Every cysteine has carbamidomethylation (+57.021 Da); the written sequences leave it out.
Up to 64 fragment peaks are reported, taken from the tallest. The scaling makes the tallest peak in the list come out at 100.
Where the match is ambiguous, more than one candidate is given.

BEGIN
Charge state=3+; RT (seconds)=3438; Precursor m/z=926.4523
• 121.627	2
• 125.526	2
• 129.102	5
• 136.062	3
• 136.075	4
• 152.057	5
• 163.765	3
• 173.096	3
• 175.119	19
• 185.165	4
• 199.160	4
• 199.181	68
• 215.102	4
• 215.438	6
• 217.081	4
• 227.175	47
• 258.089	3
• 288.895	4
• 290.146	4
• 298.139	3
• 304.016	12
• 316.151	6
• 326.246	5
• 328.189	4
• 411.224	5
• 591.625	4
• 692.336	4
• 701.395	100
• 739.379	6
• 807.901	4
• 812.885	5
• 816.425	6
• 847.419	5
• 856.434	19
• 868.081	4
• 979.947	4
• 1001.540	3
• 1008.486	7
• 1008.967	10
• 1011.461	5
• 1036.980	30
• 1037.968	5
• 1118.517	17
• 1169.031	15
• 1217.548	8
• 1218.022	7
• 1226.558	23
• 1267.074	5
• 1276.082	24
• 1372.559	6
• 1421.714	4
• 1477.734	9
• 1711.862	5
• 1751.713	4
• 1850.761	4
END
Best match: IIVDTYGGSCPHGGGAFSGKDPSKVDR
Posterior probability: 99%
Modifications: only the fixed ones
Elemental formula: C119H185N35O40S
Intensity explained: 80%
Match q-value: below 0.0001
Species: Helicobacter cinaedi
Measured neutral mass: 2776.335 Da
Order not fixed by the main ion series: S9-C10, G13-S18, G19-K20, P22-V25
Peak identities: 136.075: immonium Y, 175.119: y1, 199.181: a2, 215.102: int VD, 217.081: int DT, 227.175: b2, 290.146: y2, 298.139: int VDT-H2O, 316.151: int VDT, 326.246: b3, 328.189: int IVD, 701.395: y6, 739.379: y15²⁺, 807.901: y16²⁺, 816.425: y7, 847.419: y17-H2O²⁺, 856.434: y17²⁺, 979.947: y19²⁺, 1001.540: y9, 1008.486: y20²⁺, 1036.980: y21²⁺, 1118.517: y22²⁺, 1169.031: y23²⁺, 1217.548: y24-H2O²⁺, 1218.022: y24-NH3²⁺, 1226.558: y24²⁺, 1267.074: y25-H2O²⁺, 1276.082: y25²⁺, 1477.734: y15, 1711.862: y17

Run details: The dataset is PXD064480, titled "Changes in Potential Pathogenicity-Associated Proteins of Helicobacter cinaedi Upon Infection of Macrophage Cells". Sample species: Helicobacter cinaedi CCUG 18818 = ATCC BAA-847. Sample conditions: strain: ATCC BAA-847. The digesting enzyme was trypsin. The instrument in this experiment was Q Exactive HF.